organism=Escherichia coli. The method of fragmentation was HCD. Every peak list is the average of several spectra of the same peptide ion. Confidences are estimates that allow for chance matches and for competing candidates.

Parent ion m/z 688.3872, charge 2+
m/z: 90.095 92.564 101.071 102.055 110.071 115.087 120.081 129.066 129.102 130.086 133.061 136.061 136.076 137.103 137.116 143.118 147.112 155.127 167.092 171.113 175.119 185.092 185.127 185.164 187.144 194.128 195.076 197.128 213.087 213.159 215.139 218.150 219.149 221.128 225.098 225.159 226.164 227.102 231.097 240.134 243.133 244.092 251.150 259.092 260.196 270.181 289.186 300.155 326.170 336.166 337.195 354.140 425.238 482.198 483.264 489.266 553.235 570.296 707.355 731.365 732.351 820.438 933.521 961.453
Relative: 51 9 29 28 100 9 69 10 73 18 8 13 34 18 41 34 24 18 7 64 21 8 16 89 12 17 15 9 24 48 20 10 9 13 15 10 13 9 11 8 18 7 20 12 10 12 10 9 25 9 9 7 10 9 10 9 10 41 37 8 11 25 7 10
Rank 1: VLETILHSEQAK(+8)
Estimated confidence: 0.99
Calculated mass: 1374.7598 Da
Source protein: Selenide, water dikinase (selD, P16456)
Residues: 25-36
Organism: Escherichia coli
Residues the ladder does not order: V1-L2, E3-T4, E9-Q10
Peak labels: 101.07: imm. Q, 102.06: imm. E, 110.07: imm. H, 137.12: y(1)-H2O, 155.13: y(1), 185.16: a(2), 213.16: b(2), 226.16: y(2), 337.20: y(3)-NH3, 354.14: internal HSE, 425.24: b(4)-H2O, 482.20: internal HSEQ, 483.26: y(4), 570.30: y(5), 707.36: y(6), 820.44: y(7), 933.52: y(8)